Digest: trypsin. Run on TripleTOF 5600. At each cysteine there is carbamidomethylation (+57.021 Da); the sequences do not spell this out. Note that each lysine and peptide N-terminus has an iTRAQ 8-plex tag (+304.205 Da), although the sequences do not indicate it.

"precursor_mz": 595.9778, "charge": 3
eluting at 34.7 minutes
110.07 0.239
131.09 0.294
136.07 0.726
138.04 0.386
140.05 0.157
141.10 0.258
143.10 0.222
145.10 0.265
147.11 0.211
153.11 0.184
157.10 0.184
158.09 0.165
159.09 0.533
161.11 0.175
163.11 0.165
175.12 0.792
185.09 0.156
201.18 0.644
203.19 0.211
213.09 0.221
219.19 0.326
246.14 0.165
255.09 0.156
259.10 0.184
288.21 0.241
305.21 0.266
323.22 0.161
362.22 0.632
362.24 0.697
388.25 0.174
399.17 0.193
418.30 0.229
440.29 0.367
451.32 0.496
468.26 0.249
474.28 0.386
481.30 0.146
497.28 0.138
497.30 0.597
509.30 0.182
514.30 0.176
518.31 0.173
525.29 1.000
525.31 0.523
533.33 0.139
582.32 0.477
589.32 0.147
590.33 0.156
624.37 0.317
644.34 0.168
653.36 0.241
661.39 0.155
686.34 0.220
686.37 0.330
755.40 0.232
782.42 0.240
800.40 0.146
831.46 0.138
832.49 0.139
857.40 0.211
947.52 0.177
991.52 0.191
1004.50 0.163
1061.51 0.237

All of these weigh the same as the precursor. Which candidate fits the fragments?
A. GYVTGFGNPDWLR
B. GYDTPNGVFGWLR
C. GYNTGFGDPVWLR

The answer is A.

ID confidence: 99%
Fragment matches: 136.07: Y immonium, 158.09: y1-NH3, 159.09: W immonium, 175.12: y1, 288.21: y2, 362.24: b1, 399.17: int PDW, 474.28: y3, 497.30: a2, 525.31: b2, 589.32: y4, 624.37: b3, 686.37: y5, 782.42: b5, 800.40: y6, 1004.50: y8, 1061.51: y9